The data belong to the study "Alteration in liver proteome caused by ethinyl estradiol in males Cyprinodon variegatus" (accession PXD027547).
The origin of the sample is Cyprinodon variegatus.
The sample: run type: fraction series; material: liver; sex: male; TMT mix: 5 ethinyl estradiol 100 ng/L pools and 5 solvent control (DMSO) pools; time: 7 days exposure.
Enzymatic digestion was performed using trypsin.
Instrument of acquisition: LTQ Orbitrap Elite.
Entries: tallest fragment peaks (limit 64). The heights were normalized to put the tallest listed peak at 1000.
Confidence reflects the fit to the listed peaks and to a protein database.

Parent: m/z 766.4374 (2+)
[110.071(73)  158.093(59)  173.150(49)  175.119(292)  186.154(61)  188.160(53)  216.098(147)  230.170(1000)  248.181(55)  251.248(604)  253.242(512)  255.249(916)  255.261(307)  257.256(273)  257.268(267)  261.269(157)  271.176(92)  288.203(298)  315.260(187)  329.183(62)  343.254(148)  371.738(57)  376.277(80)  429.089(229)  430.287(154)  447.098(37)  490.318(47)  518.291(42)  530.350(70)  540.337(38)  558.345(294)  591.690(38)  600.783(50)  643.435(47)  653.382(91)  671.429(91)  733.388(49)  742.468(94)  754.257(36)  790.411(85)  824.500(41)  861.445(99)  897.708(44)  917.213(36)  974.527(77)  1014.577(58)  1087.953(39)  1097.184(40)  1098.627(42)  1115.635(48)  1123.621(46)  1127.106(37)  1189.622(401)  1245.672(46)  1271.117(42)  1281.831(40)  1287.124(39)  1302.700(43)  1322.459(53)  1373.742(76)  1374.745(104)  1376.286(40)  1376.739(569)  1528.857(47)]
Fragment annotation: [(175.119, "y1"), (288.203, "y2"), (518.291, "y4"), (733.388, "y7"), (790.411, "y8"), (861.445, "y9"), (974.527, "y10"), (1189.622, "y12"), (343.254, "b1"), (430.287, "b2"), (558.345, "b3"), (671.429, "b4"), (742.468, "b5"), (1014.577, "b9"), (1115.635, "b10"), (158.093, "y1-NH3"), (271.176, "y2-NH3"), (540.337, "b3-H2O"), (315.260, "a1"), (530.350, "a3"), (643.435, "a4"), (216.098, "int. AGS"), (329.183, "int. SQL"), (230.170, "cleaved tag")]
Ranking:
1. [TMT6plex]-ISQLAGSGATELR, probability 99%
Modified residues: a TMT 6/10/11-plex tag on the N-terminus
Elemental formula: C62[13C]4H115N18[15N]O22
Calculated mass: 1530.8569 Da
Mass error: +2.2 ppm
Bonds covered: 10 of 12
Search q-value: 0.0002
Protein: 26S proteasome non-ATPase regulatory subunit 5 (A0A3Q2D2M4)
Taxon: Cyprinodon variegatus
Measured neutral mass: 1530.860 Da
Residues whose order the peaks leave open: S7-A9